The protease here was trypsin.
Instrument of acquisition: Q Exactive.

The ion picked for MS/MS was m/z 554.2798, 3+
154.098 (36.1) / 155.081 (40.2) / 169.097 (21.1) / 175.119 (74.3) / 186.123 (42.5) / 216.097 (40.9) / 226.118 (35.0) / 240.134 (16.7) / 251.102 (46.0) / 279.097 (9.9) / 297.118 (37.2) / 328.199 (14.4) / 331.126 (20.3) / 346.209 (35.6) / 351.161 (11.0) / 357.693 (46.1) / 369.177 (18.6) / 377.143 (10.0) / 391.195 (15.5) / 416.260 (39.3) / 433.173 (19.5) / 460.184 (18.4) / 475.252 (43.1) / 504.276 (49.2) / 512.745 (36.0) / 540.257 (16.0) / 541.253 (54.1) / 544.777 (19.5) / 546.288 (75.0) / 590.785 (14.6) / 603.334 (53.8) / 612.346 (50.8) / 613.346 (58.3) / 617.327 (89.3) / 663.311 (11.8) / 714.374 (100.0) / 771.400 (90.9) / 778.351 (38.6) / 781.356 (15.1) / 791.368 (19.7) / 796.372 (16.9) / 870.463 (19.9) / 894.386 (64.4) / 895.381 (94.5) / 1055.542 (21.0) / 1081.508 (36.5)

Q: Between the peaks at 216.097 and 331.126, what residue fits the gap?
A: Here the gap is 115.029, a match for aspartate (D) with its residue mass of 115.027.

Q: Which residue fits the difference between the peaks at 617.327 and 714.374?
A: Between the peaks lies a gap of 97.047, matching proline (P), for which the residue mass is 97.053.

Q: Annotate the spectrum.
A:
* 346.21 = y_3
* 475.25 = y_4
* 546.29 = y_5
* 617.33 = y_6
* 714.37 = y_7
* 357.69 = y_7 2+
* 771.40 = y_8
* 870.46 = y_9
* 1055.54 = y_11
* 216.10 = b_2
* 331.13 = b_3
* 663.31 = b_6
* 791.37 = b_7
* 328.20 = y_3-H2O
* 460.18 = b_4-H2O
* 226.12 = internal GPA
* 240.13 = internal PAA
* 369.18 = internal PAAE
* 377.14 = internal NDF
* 391.20 = internal DFK

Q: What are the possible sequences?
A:
- TNDFKGQVGPAAEQAK (high, 99%)

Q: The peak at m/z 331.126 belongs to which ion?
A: The peak at m/z 331.126 is assigned to b_3, which represents the first 3 residues (TND), charge 1+.

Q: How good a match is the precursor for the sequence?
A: Calculation gives m/z 554.2812, hence an error of -2.5 ppm.

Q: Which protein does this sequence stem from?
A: Apolipoprotein A-I (APOA1, B5XBH3), residues 231 to 246.

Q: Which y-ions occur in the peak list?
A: y3, y4, y5, y6, y7, y8, y9 and y11.